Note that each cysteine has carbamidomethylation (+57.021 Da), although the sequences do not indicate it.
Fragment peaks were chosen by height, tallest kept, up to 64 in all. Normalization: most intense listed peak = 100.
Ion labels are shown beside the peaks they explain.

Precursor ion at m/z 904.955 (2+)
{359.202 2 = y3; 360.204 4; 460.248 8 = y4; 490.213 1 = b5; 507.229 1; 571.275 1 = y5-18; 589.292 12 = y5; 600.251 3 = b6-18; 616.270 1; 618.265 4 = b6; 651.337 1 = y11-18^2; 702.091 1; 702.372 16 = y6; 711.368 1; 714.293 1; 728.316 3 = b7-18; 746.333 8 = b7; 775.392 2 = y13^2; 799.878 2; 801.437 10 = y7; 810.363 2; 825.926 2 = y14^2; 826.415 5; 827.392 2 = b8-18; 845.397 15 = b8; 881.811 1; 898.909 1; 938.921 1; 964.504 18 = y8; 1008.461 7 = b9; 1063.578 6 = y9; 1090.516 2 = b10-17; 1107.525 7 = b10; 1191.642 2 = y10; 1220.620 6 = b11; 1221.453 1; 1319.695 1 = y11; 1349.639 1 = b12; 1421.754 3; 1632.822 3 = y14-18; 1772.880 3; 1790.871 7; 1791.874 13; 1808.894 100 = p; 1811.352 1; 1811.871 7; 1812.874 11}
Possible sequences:
#1 ASTETQQVYVIETPSR - confident
Modified residues: none
Chemical formula: C77H125N21O29
Bonds covered: 11 of 15
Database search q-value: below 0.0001
From protein: CMP/dCMP-type deaminase domain-containing protein (PDIGIT_LOCUS4026, A0A9W4UA66)
Position in protein: 27-42
Taxon: Periconia digitata
Measured neutral mass: 1807.895 Da
Order not fixed by the main ion series: A1-S2, E4-T5, P14-R16

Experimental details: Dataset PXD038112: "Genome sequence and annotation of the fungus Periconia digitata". Species of origin: Periconia digitata. The sample: strain: Y3 (CNCM I-4278); material: mycelium. The digest was prepared with trypsin. Measured on timsTOF Pro.